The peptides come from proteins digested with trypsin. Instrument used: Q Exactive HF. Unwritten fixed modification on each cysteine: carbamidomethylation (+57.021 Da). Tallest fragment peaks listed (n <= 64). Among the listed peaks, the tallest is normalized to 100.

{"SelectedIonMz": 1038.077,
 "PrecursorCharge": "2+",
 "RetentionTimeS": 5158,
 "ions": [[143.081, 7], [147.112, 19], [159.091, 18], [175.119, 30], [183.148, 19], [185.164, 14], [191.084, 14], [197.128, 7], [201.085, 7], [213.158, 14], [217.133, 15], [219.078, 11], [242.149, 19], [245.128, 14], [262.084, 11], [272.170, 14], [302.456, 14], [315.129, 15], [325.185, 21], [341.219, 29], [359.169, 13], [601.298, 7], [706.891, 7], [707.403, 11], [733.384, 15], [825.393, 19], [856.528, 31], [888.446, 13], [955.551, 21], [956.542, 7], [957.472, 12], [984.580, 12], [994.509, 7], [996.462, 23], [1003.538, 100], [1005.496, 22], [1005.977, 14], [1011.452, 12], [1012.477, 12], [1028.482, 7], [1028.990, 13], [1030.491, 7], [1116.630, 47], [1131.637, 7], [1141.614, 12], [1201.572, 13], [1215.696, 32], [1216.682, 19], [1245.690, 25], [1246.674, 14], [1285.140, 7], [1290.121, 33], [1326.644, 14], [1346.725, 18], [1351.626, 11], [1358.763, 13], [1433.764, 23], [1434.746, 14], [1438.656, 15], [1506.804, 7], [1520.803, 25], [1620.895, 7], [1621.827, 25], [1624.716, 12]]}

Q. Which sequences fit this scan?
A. VLQLTSSMVIPIMYQVPR
How sure: secure, 99%

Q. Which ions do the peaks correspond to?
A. 1003.538 (y(8)), 1116.630 (y(9)), 1215.696 (y(10)), 175.119 (y(1)), 341.219 (b(3)), 1621.827 (y(14)), 1520.803 (y(13)), 1433.764 (y(12)), 325.185 (internal QVP), 1346.725 (y(11)), 185.164 (a(2)), 272.170 (y(2)), 213.158 (b(2))

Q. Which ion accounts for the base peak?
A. The ion y(8) gives the peak at m/z 1003.538; it corresponds to the last 8 residues (PIMYQVPR), charge 1+.

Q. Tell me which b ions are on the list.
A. b2 and b3.

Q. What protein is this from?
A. Coronin (A0A7M7HA28), residues 332 to 349 (not unique: other genes encoding it, 3).

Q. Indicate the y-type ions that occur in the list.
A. y1, y2, y8, y9, y10, y11, y12, y13 and y14.